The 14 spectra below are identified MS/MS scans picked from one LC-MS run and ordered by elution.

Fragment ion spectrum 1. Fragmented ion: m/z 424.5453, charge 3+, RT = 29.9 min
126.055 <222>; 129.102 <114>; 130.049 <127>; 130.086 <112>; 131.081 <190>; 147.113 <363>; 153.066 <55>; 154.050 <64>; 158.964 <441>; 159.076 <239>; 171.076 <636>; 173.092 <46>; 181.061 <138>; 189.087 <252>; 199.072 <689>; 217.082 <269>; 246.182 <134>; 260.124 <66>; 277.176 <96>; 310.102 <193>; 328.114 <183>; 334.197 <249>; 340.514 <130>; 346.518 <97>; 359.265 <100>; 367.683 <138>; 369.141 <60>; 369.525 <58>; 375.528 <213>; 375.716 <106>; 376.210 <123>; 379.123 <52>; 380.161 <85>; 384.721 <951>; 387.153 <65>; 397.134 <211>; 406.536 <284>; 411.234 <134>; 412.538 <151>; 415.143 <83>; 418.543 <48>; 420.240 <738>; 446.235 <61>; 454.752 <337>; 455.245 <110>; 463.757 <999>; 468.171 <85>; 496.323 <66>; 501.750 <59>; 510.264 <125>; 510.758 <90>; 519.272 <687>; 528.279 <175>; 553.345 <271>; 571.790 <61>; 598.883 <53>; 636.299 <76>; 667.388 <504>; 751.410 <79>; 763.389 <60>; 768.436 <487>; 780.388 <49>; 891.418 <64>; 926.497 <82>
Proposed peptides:
- ESESATNGHLVK (99%)
Modifications: none
Molecular formula: C52H86N16O21
Bonds covered: 11 of 11
Measured neutral mass: 1270.614 Da
Matched peaks: {"147.113": "y(1)", "246.182": "y(2)", "359.265": "y(3)", "496.323": "y(4)", "553.345": "y(5)", "277.176": "y(5)^2", "667.388": "y(6)", "334.197": "y(6)^2", "768.436": "y(7)", "384.721": "y(7)^2", "420.240": "y(8)^2", "926.497": "y(9)", "463.757": "y(9)^2", "528.279": "y(10)^2", "571.790": "y(11)^2", "217.082": "b(2)", "129.102": "y(1)-H2O", "130.086": "y(1)-NH3", "751.410": "y(7)-NH3", "375.716": "y(7)-H2O^2", "376.210": "y(7)-NH3^2", "411.234": "y(8)-H2O^2", "454.752": "y(9)-H2O^2", "455.245": "y(9)-NH3^2", "519.272": "y(10)-H2O^2", "199.072": "b(2)-H2O", "328.114": "b(3)-H2O", "415.143": "b(4)-H2O", "189.087": "a(2)", "418.543": "precursor-H2O^3", "131.081": "int SA-CO", "159.076": "int SA", "173.092": "int AT", "260.124": "int SAT"}

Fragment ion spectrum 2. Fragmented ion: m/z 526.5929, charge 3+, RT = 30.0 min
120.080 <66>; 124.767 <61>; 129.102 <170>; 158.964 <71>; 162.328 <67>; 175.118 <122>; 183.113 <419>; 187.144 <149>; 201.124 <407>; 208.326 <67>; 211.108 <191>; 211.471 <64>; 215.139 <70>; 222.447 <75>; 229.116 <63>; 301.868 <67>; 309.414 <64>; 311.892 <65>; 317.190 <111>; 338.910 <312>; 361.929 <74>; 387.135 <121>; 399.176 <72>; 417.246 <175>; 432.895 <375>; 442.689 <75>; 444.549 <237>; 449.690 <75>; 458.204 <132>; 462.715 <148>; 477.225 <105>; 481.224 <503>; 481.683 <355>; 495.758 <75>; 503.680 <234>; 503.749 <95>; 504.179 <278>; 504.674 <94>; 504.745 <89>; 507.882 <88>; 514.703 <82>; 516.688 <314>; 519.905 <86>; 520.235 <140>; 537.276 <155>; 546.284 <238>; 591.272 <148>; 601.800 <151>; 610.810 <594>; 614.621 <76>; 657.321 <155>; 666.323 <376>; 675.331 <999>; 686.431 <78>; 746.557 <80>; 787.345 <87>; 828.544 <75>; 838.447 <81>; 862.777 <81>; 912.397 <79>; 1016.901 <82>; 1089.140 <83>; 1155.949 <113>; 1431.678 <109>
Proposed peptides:
- EVEEEESISDKKR (99%)
Modifications: none
Molecular formula: C64H108N18O28
Bonds covered: 6 of 12
Measured neutral mass: 1576.757 Da
Matched peaks: {"175.118": "y(1)", "317.190": "y(5)^2", "417.246": "y(7)^2", "546.284": "y(9)^2", "610.810": "y(10)^2", "675.331": "y(11)^2", "229.116": "b(2)", "537.276": "y(9)-H2O^2", "601.800": "y(10)-H2O^2", "666.323": "y(11)-H2O^2", "1431.678": "y(12)-NH3", "211.108": "b(2)-H2O", "201.124": "a(2)"}

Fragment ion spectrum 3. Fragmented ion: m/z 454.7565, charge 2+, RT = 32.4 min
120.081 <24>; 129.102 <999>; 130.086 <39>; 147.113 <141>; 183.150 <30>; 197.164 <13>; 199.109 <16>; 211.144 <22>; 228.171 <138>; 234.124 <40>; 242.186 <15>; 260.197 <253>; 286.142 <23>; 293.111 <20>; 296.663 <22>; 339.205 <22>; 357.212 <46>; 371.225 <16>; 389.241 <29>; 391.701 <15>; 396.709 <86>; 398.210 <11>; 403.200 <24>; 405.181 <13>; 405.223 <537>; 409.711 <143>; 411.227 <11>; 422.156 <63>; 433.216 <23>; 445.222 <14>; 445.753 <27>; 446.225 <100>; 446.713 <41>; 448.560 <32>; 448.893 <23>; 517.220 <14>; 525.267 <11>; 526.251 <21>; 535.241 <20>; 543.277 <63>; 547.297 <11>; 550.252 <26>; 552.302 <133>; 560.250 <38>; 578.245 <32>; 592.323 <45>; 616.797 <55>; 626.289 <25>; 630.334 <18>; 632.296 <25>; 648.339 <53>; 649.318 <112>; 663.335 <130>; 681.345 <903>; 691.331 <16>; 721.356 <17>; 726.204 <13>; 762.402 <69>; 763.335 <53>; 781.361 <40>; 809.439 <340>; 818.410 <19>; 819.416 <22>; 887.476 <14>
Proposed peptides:
- VKEYELK (99%)
Modifications: none
Molecular formula: C42H69N9O13
Bonds covered: 6 of 6
Measured neutral mass: 907.498 Da
Matched peaks: {"147.113": "y(1)", "260.197": "y(2)", "389.241": "y(3)", "552.302": "y(4)", "681.345": "y(5)", "809.439": "y(6)", "405.223": "y(6)^2", "228.171": "b(2)", "357.212": "b(3)", "649.318": "b(5)", "762.402": "b(6)", "129.102": "y(1)-H2O", "130.086": "y(1)-NH3", "242.186": "y(2)-H2O", "371.225": "y(3)-H2O", "663.335": "y(5)-H2O", "396.709": "y(6)-NH3^2", "211.144": "b(2)-NH3", "339.205": "b(3)-H2O", "632.296": "b(5)-NH3", "445.753": "precursor-H2O^2", "293.111": "int EY", "422.156": "int EYE", "535.241": "int EYEL", "550.252": "int KEYE"}

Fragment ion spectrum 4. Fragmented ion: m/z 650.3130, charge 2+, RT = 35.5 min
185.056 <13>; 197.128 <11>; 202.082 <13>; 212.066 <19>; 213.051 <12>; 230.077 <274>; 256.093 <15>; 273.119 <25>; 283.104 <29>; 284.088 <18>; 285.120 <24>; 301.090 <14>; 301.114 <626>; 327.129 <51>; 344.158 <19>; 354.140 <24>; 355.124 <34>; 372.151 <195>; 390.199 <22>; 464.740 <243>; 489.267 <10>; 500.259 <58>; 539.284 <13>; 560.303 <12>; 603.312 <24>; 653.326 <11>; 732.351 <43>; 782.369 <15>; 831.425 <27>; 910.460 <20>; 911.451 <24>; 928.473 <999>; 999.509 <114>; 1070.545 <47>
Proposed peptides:
- DNAAPVENVNEK (99%)
Modifications: none
Molecular formula: C53H86N16O22
Bonds covered: 8 of 11
Measured neutral mass: 1298.611 Da
Matched peaks: {"390.199": "y(3)", "489.267": "y(4)", "603.312": "y(5)", "732.351": "y(6)", "831.425": "y(7)", "928.473": "y(8)", "464.740": "y(8)^2", "999.509": "y(9)", "500.259": "y(9)^2", "1070.545": "y(10)", "230.077": "b(2)", "301.114": "b(3)", "372.151": "b(4)", "910.460": "y(8)-H2O", "911.451": "y(8)-NH3", "212.066": "b(2)-H2O", "213.051": "b(2)-NH3", "283.104": "b(3)-H2O", "284.088": "b(3)-NH3", "354.140": "b(4)-H2O", "355.124": "b(4)-NH3", "202.082": "a(2)", "273.119": "a(3)", "344.158": "a(4)", "197.128": "int PV", "539.284": "int PVENV", "653.326": "int PVENVN"}

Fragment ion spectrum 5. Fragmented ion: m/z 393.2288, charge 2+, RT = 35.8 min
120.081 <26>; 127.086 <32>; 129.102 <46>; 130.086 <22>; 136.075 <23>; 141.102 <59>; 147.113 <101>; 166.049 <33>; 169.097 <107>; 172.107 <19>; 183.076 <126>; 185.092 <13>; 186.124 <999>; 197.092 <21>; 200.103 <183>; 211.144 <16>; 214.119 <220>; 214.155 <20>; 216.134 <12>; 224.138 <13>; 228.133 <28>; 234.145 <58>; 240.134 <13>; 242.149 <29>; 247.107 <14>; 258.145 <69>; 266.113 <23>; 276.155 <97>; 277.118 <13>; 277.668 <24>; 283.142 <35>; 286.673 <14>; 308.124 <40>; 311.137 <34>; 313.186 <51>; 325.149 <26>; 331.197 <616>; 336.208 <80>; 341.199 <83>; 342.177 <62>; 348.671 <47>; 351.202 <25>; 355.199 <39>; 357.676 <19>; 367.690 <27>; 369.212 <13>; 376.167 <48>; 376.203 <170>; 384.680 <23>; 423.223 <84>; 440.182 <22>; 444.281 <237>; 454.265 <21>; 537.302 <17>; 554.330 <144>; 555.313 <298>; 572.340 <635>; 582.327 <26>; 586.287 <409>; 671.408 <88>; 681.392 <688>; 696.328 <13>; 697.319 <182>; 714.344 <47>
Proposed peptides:
- NVQLPSK (99%)
Modifications: none
Molecular formula: C34H60N10O11
Bonds covered: 6 of 6
Measured neutral mass: 784.443 Da
Matched peaks: {"147.113": "y(1)", "234.145": "y(2)", "331.197": "y(3)", "444.281": "y(4)", "572.340": "y(5)", "286.673": "y(5)^2", "671.408": "y(6)", "336.208": "y(6)^2", "214.119": "b(2)", "342.177": "b(3)", "129.102": "y(1)-H2O", "130.086": "y(1)-NH3", "216.134": "y(2)-H2O", "313.186": "y(3)-H2O", "554.330": "y(5)-H2O", "555.313": "y(5)-NH3", "277.668": "y(5)-H2O^2", "197.092": "b(2)-NH3", "325.149": "b(3)-NH3", "186.124": "a(2)", "185.092": "int PS", "211.144": "int LP", "214.155": "int QL-CO", "228.133": "int VQ", "242.149": "int QL"}

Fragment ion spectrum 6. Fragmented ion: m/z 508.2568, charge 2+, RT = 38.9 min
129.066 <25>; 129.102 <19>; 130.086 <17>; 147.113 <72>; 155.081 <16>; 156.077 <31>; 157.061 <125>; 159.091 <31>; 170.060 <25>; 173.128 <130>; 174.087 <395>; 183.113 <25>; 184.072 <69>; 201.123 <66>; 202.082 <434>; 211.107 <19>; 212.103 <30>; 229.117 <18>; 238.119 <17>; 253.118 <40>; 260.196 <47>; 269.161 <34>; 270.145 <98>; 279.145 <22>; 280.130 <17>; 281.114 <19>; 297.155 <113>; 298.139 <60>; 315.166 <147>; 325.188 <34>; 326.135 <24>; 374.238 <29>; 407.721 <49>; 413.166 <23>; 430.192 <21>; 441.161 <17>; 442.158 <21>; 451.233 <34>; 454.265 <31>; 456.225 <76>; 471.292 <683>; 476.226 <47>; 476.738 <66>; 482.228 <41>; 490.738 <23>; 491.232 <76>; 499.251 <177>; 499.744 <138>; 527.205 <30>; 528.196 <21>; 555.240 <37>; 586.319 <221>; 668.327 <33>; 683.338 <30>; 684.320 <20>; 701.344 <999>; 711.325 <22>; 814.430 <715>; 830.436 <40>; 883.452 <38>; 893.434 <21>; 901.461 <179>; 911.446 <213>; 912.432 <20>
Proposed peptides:
- NSLDDPNLK (99%)
Modifications: none
Molecular formula: C42H70N12O17
Bonds covered: 8 of 8
Measured neutral mass: 1014.499 Da
Matched peaks: {"147.113": "y(1)", "260.196": "y(2)", "374.238": "y(3)", "471.292": "y(4)", "586.319": "y(5)", "701.344": "y(6)", "814.430": "y(7)", "407.721": "y(7)^2", "901.461": "y(8)", "451.233": "y(8)^2", "202.082": "b(2)", "315.166": "b(3)", "430.192": "b(4)", "129.102": "y(1)-H2O", "130.086": "y(1)-NH3", "454.265": "y(4)-NH3", "683.338": "y(6)-H2O", "684.320": "y(6)-NH3", "883.452": "y(8)-H2O", "184.072": "b(2)-H2O", "297.155": "b(3)-H2O", "298.139": "b(3)-NH3", "413.166": "b(4)-NH3", "527.205": "b(5)-H2O", "528.196": "b(5)-NH3", "174.087": "a(2)", "499.251": "precursor-H2O^2", "499.744": "precursor-NH3^2", "173.128": "int SL-CO", "183.113": "int SL-H2O", "201.123": "int SL", "212.103": "int PN", "229.117": "int LD", "325.188": "int PNL", "442.158": "int DDPN"}

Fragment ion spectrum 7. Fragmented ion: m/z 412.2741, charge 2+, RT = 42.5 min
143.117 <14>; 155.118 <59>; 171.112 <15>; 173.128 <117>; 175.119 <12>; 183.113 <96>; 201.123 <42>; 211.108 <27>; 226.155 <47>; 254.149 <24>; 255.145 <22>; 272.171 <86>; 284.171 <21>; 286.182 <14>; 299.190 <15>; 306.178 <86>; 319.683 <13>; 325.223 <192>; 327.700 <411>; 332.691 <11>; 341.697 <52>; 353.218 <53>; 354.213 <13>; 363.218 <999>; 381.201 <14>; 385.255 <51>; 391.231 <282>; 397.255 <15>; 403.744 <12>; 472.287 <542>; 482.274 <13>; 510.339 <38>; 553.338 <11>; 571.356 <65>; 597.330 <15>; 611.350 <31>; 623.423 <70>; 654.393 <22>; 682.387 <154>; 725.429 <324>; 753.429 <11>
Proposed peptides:
- SLILLHK (90%)
Modifications: none
Molecular formula: C39H70N10O9
Bonds covered: 4 of 6
Measured neutral mass: 822.534 Da
Matched peaks: {"284.171": "y(2)", "397.255": "y(3)", "510.339": "y(4)", "623.423": "y(5)", "201.123": "b(2)", "183.113": "b(2)-H2O", "173.128": "a(2)"}

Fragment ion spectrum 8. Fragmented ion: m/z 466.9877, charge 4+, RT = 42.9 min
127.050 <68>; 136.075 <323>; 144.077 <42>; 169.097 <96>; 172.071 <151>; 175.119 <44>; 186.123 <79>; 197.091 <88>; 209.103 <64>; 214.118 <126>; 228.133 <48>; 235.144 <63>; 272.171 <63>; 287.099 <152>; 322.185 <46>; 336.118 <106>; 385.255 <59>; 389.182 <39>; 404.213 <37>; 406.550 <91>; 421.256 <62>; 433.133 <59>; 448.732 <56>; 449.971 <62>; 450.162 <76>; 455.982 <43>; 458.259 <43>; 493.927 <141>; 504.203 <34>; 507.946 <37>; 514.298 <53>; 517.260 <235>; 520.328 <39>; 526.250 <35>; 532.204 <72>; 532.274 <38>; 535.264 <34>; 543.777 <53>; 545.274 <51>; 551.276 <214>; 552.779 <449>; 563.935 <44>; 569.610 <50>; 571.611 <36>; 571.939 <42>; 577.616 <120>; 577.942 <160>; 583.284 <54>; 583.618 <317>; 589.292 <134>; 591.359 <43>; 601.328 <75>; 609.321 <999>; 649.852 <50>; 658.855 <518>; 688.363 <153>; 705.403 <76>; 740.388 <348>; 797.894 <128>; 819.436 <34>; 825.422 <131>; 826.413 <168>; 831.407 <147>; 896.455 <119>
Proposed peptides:
- VNGDYVLAHAHSSELPR (99%)
Modifications: none
Molecular formula: C81H125N25O26
Bonds covered: 15 of 16
Measured neutral mass: 1863.922 Da
Matched peaks: {"175.119": "y(1)", "272.171": "y(2)", "385.255": "y(3)", "514.298": "y(4)", "601.328": "y(5)", "688.363": "y(6)", "825.422": "y(7)", "896.455": "y(8)", "448.732": "y(8)^2", "517.260": "y(9)^2", "552.779": "y(10)^2", "609.321": "y(11)^2", "406.550": "y(11)^3", "658.855": "y(12)^2", "740.388": "y(13)^2", "493.927": "y(13)^3", "797.894": "y(14)^2", "532.274": "y(14)^3", "826.413": "y(15)^2", "551.276": "y(15)^3", "214.118": "b(2)", "589.292": "b(11)^2", "404.213": "y(7)-H2O^2", "543.777": "y(10)-H2O^2", "649.852": "y(12)-H2O^2", "197.091": "b(2)-NH3", "532.204": "b(5)-NH3", "186.123": "a(2)", "144.077": "int NG-CO", "172.071": "int NG", "209.103": "int AH", "287.099": "int NGD", "322.185": "int LAH", "336.118": "int GDY", "421.256": "int VLAH", "450.162": "int NGDY", "136.075": "imm. Y"}

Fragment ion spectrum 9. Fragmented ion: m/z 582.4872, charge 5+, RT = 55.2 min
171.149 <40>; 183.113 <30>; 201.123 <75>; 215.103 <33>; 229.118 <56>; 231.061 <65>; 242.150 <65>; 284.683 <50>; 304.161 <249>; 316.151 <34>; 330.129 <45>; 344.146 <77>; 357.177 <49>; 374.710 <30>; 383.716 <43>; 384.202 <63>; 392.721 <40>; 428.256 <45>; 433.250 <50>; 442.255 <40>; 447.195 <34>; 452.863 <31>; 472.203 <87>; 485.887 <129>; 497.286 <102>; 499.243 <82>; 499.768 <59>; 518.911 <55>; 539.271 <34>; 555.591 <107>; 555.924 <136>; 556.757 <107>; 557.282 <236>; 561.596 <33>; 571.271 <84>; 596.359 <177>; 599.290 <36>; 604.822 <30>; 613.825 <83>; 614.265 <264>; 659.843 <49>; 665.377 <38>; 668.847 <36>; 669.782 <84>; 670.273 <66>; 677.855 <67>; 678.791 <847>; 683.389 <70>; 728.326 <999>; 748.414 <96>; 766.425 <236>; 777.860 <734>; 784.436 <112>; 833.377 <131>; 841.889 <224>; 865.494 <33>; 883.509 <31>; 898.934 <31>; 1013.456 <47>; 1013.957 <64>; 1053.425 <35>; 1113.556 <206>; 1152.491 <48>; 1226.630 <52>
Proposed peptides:
- FVHLVSTVDDLQVVEDDAVDRHDER (99%)
Modifications: none
Molecular formula: C124H194N36O45
Bonds covered: 16 of 24
Measured neutral mass: 2907.400 Da
Matched peaks: {"304.161": "y(2)", "499.243": "y(8)^2", "556.757": "y(9)^2", "614.265": "y(10)^2", "678.791": "y(11)^2", "452.863": "y(11)^3", "728.326": "y(12)^2", "485.887": "y(12)^3", "777.860": "y(13)^2", "518.911": "y(13)^3", "841.889": "y(14)^2", "561.596": "y(14)^3", "599.290": "y(15)^3", "1013.456": "y(17)^2", "384.202": "b(3)", "497.286": "b(4)", "596.359": "b(5)", "683.389": "b(6)", "784.436": "b(7)", "392.721": "b(7)^2", "883.509": "b(8)", "442.255": "b(8)^2", "499.768": "b(9)^2", "1113.556": "b(10)", "557.282": "b(10)^2", "1226.630": "b(11)", "613.825": "b(11)^2", "677.855": "b(12)^2", "669.782": "y(11)-H2O^2", "670.273": "y(11)-NH3^2", "833.377": "y(14)-NH3^2", "665.377": "b(6)-H2O", "766.425": "b(7)-H2O", "383.716": "b(7)-H2O^2", "865.494": "b(8)-H2O", "433.250": "b(8)-H2O^2", "604.822": "b(11)-H2O^2", "668.847": "b(12)-H2O^2", "183.113": "int TV-H2O", "201.123": "int TV", "215.103": "int VD", "229.118": "int DL", "231.061": "int DD", "242.150": "int LQ", "316.151": "int TVD", "330.129": "int VDD", "344.146": "int DDL", "357.177": "int DLQ", "472.203": "int DDLQ", "1013.957": "y(17)^2 M+1"}

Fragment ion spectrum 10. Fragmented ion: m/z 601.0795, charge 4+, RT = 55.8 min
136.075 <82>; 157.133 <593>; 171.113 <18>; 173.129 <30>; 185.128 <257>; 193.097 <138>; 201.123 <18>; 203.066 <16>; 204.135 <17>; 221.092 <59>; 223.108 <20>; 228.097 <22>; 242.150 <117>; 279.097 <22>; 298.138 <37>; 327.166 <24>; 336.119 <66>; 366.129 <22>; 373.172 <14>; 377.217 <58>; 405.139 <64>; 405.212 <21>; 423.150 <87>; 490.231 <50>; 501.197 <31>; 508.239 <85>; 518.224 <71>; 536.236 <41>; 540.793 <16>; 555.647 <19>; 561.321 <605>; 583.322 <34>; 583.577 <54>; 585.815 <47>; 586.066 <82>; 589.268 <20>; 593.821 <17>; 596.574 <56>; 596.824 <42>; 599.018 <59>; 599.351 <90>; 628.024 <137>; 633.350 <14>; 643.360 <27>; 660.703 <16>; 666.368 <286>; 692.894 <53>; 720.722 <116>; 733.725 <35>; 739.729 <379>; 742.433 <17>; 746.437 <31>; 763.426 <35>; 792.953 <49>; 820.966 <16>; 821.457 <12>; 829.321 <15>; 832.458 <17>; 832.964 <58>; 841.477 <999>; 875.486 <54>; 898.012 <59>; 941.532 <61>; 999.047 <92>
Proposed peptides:
- ALGYDSIPTVVVAASRPERPFR (99%)
Modifications: none
Molecular formula: C108H173N31O31
Bonds covered: 12 of 21
Measured neutral mass: 2400.289 Da
Matched peaks: {"593.821": "y(10)^2", "643.360": "y(11)^2", "692.894": "y(12)^2", "742.433": "y(13)^2", "792.953": "y(14)^2", "841.477": "y(15)^2", "561.321": "y(15)^3", "898.012": "y(16)^2", "599.018": "y(16)^3", "941.532": "y(17)^2", "628.024": "y(17)^3", "999.047": "y(18)^2", "666.368": "y(18)^3", "720.722": "y(19)^3", "540.793": "y(19)^4", "739.729": "y(20)^3", "583.322": "y(21)^4", "185.128": "b(2)", "242.150": "b(3)", "405.212": "b(4)", "832.964": "y(15)-NH3^2", "589.268": "b(6)-H2O", "157.133": "a(2)", "377.217": "a(4)", "596.574": "precursor-H2O^4", "596.824": "precursor-NH3^4", "171.113": "int LG", "173.129": "int SI-CO", "193.097": "int GY-CO", "201.123": "int SI", "203.066": "int DS", "221.092": "int GY", "279.097": "int YD", "336.119": "int GYD", "366.129": "int YDS", "423.150": "int GYDS", "136.075": "imm. Y", "583.577": "y(21)^4 M+1", "599.351": "y(16)^3 M+1"}

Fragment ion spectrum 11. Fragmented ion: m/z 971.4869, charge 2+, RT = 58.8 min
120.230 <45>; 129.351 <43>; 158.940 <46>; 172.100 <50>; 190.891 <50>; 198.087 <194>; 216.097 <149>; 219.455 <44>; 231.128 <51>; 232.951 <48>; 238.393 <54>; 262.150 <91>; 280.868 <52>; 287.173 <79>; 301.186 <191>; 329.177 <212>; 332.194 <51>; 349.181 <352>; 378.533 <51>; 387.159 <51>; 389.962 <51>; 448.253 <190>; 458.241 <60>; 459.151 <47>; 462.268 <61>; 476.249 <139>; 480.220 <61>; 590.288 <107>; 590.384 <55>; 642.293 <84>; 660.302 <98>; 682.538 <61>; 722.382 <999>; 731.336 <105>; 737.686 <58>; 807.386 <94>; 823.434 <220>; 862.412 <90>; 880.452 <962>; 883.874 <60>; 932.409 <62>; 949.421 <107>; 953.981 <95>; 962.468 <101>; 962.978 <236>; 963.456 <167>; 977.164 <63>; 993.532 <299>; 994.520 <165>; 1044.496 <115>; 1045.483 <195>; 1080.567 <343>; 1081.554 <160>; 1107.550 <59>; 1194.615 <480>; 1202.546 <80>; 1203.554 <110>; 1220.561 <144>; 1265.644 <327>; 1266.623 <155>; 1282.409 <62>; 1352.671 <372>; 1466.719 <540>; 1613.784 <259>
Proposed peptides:
- GSALFNSANSIGTPYLSSR (99%)
Modifications: none
Molecular formula: C84H132N24O29
Bonds covered: 14 of 18
Measured neutral mass: 1940.959 Da
Matched peaks: {"262.150": "y(2)", "349.181": "y(3)", "462.268": "y(4)", "722.382": "y(6)", "823.434": "y(7)", "880.452": "y(8)", "993.532": "y(9)", "1080.567": "y(10)", "1194.615": "y(11)", "1265.644": "y(12)", "1352.671": "y(13)", "1466.719": "y(14)", "1613.784": "y(15)", "807.386": "y(15)^2", "216.097": "b(3)", "329.177": "b(4)", "476.249": "b(5)", "590.288": "b(6)", "862.412": "b(9)", "949.421": "b(10)", "198.087": "b(3)-H2O", "458.241": "b(5)-H2O", "660.302": "b(7)-NH3", "731.336": "b(8)-NH3", "932.409": "b(10)-NH3", "1044.496": "b(11)-H2O", "1045.483": "b(11)-NH3", "1203.554": "b(13)-NH3", "301.186": "a(4)", "448.253": "a(5)", "962.468": "precursor-H2O^2", "962.978": "precursor-NH3^2", "332.194": "int ALF", "387.159": "int NSAN"}

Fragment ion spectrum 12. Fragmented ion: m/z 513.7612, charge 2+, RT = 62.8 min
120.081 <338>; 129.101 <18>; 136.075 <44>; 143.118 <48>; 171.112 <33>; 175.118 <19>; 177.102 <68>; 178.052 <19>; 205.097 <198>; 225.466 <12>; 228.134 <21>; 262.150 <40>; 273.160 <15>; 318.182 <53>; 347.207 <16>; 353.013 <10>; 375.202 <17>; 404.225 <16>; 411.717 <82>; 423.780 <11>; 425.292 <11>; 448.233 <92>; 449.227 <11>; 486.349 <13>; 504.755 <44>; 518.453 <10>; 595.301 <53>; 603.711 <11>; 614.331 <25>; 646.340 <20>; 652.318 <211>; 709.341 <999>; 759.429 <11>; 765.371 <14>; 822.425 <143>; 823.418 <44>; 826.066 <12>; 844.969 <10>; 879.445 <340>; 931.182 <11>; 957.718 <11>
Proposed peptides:
- FGIGGFWSR (99%)
Modifications: none
Molecular formula: C50H67N13O11
Bonds covered: 8 of 8
Measured neutral mass: 1025.508 Da
Matched peaks: {"175.118": "y(1)", "262.150": "y(2)", "448.233": "y(3)", "595.301": "y(4)", "652.318": "y(5)", "709.341": "y(6)", "822.425": "y(7)", "411.717": "y(7)^2", "879.445": "y(8)", "205.097": "b(2)", "318.182": "b(3)", "375.202": "b(4)", "765.371": "b(7)", "177.102": "a(2)", "347.207": "a(4)", "504.755": "precursor-H2O^2", "143.118": "int GI-CO", "171.112": "int GI", "228.134": "int GIG", "120.081": "imm. F"}

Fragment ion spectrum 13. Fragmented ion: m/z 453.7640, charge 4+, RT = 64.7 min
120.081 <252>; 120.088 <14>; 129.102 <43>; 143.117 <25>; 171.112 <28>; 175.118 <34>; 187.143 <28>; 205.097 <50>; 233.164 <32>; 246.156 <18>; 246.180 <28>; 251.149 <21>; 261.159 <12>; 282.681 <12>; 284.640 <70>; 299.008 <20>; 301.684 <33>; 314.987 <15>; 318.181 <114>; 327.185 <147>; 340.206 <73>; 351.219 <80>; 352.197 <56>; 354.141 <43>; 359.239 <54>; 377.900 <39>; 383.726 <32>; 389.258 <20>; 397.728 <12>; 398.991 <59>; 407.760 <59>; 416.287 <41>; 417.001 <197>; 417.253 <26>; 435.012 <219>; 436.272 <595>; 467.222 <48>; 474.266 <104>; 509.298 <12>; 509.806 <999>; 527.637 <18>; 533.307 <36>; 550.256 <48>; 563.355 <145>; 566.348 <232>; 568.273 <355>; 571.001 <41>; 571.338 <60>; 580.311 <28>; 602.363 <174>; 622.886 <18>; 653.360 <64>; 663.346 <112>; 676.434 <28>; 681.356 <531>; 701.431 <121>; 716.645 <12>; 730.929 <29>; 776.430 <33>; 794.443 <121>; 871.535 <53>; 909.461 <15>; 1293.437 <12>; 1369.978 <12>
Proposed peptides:
- TLHTDILFGLVKDIAR (99%)
Modifications: none
Molecular formula: C83H138N22O23
Bonds covered: 14 of 15
Measured neutral mass: 1811.027 Da
Matched peaks: {"175.118": "y(1)", "246.156": "y(2)", "359.239": "y(3)", "474.266": "y(4)", "602.363": "y(5)", "301.684": "y(5)^2", "701.431": "y(6)", "351.219": "y(6)^2", "407.760": "y(7)^2", "871.535": "y(8)", "436.272": "y(8)^2", "509.806": "y(9)^2", "340.206": "y(9)^3", "566.348": "y(10)^2", "377.900": "y(10)^3", "622.886": "y(11)^2", "730.929": "y(13)^2", "533.307": "y(14)^3", "571.001": "y(15)^3", "352.197": "b(3)", "568.273": "b(5)", "284.640": "b(5)^2", "681.356": "b(6)", "794.443": "b(7)", "397.728": "b(7)^2", "550.256": "b(5)-H2O", "663.346": "b(6)-H2O", "776.430": "b(7)-H2O", "187.143": "a(2)", "653.360": "a(6)", "143.117": "int GL-CO", "171.112": "int GL", "205.097": "int FG", "233.164": "int LF-CO", "251.149": "int LH", "261.159": "int LF", "318.181": "int LFG", "354.141": "int HTD", "417.253": "int FGLV", "467.222": "int LHTD", "120.081": "imm. F", "571.338": "y(15)^3 M+1"}

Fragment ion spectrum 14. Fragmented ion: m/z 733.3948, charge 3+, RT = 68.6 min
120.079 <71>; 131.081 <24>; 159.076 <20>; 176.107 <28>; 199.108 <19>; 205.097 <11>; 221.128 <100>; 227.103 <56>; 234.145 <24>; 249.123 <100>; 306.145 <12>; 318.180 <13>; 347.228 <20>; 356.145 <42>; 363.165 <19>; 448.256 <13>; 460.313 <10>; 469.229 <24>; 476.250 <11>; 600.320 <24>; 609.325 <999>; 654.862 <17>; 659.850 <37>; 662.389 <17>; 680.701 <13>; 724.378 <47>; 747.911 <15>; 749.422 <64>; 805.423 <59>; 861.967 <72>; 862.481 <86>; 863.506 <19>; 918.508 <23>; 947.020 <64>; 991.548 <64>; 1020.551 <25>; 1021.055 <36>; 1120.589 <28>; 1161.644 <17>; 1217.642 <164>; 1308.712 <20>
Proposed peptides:
- SAFGLLDSVFGSTTEVAQLKK (90%)
Modifications: none
Molecular formula: C99H160N24O32
Bonds covered: 8 of 20
Measured neutral mass: 2197.163 Da
Matched peaks: {"1161.644": "y(11)", "1308.712": "y(12)", "654.862": "y(12)^2", "747.911": "y(14)^2", "805.423": "y(15)^2", "861.967": "y(16)^2", "918.508": "y(17)^2", "947.020": "y(18)^2", "1020.551": "y(19)^2", "680.701": "y(19)^3", "159.076": "b(2)", "306.145": "b(3)", "363.165": "b(4)", "476.250": "b(5)", "131.081": "a(2)", "448.256": "a(5)", "120.079": "imm. F", "1021.055": "y(19)^2 M+1"}
Apparently also in the isolation window: FTPEEISAMILSK [z=2] - y(2) 234.145, b(2) 249.123, y(3) 347.228, y(4) 460.313, y(6) 662.389, y(7) 749.422, y(9) 991.548, y(10) 1120.589, y(11) 1217.642

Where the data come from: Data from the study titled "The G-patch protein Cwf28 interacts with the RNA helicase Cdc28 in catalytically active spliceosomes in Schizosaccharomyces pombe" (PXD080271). Derived from Schizosaccharomyces pombe. Experimental condition: strain: h- cwf28-TAP::KanMX4; genotype: Cwf28 C-terminally TAP-tagged; material: tandem affinity purification eluate from cells; treatment: bait: Cwf28-TAP; medium: YE + 5S, 32 °C; extract: tandem affinity purification, tryptic digest. The protein sample was treated with trypsin for digestion. Instrument: LTQ Orbitrap Elite, HCD.